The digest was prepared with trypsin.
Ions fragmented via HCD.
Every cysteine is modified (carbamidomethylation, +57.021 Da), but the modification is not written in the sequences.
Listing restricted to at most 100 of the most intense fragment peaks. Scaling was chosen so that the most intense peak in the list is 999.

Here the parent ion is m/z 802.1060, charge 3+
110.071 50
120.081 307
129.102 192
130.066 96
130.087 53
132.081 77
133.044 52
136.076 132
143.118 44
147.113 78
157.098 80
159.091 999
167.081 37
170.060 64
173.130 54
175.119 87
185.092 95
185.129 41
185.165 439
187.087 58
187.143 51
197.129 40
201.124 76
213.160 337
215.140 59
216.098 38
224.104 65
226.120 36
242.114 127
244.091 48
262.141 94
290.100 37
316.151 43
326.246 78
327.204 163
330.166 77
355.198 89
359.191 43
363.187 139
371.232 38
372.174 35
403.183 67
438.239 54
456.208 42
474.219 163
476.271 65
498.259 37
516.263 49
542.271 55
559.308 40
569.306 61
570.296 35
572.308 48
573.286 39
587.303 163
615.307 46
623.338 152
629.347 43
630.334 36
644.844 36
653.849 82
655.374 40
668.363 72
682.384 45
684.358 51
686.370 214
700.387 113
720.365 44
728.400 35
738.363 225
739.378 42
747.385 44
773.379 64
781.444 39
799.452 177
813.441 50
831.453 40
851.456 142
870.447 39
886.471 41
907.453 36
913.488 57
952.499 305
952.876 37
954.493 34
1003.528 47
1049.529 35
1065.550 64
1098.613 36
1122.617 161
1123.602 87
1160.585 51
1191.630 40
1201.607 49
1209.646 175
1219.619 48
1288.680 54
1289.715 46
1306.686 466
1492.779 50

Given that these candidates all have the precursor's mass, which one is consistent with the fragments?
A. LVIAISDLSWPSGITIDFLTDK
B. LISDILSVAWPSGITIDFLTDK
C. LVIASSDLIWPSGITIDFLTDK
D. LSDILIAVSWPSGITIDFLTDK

C; LVIASSDLIWPSGITIDFLTDK. Matching the b and y ions to the spectrum gives 16 for A, 14 for B, 18 for C and 16 for D.

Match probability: 99%
Peak annotations: 120.081 -> immonium F, 129.102 -> y1-H2O, 130.087 -> y1-NH3, 147.113 -> y1, 157.098 -> internal-PS-CO, 159.091 -> immonium W, 167.081 -> internal-PS-H2O, 185.092 -> internal-PS, 185.129 -> internal-IA, 185.165 -> a2, 187.143 -> internal-IT-CO, 197.129 -> internal-IT-H2O, 213.160 -> b2, 215.140 -> internal-IT, 224.104 -> internal-PSG-H2O, 242.114 -> internal-PSG, 262.141 -> y2, 290.100 -> internal-SSD, 316.151 -> internal-SDL, 326.246 -> b3, 330.166 -> internal-TID, 355.198 -> internal-PSGI, 359.191 -> internal-IASS, 363.187 -> y3, 371.232 -> internal-VIAS, 403.183 -> internal-SSDL, 476.271 -> y4, 623.338 -> y5, 644.844 -> y12-H2O++, 653.849 -> y12++, 668.363 -> b7-H2O, 686.370 -> b7, 720.365 -> y6-H2O, 738.363 -> y6, 781.444 -> b8-H2O, 799.452 -> b8, 851.456 -> y7, 952.499 -> y8, 1098.613 -> b10, 1122.617 -> y10, 1191.630 -> y11-H2O, 1209.646 -> y11, 1288.680 -> y12-H2O, 1306.686 -> y12, 1492.779 -> y13